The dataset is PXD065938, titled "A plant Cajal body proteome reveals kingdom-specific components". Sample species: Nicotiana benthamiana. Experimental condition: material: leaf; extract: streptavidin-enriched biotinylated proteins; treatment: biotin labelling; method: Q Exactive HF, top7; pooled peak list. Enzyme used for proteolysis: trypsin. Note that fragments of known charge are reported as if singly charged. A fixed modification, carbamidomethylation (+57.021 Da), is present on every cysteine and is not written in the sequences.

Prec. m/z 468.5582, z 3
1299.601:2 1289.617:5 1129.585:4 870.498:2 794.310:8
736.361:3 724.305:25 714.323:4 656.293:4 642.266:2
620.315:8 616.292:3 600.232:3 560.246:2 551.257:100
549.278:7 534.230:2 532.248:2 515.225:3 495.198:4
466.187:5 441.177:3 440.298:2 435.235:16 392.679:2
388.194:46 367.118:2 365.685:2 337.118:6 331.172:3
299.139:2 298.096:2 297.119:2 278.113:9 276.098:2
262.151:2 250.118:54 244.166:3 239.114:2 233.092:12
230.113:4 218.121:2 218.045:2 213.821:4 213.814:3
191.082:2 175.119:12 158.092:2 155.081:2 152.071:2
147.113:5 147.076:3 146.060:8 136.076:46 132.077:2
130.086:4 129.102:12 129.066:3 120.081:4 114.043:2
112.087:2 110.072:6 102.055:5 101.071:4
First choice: NCRPGAQANPYR
ID confidence: 0.99
Elemental formula: C57H90N22O18S; Cleavages seen: 7 of 11; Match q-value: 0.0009; Observed mass: 1402.653 Da; Peptide ends: one end was not made by the enzyme; Residues whose order the peaks leave open: R3-A6, P10-Y11
Assignments:
m/z 101.071: Imm-Q
m/z 112.087: Imm-R-NH3
m/z 136.076: Imm-Y
m/z 158.092: y1-NH3
m/z 175.119: y1
m/z 218.121: y3^2
m/z 392.679: b7^2
m/z 435.235: y3
m/z 532.248: y4-NH3
m/z 549.278: y4
m/z 620.315: y5
m/z 656.293: b6
m/z 1129.585: y10
m/z 1289.617: y11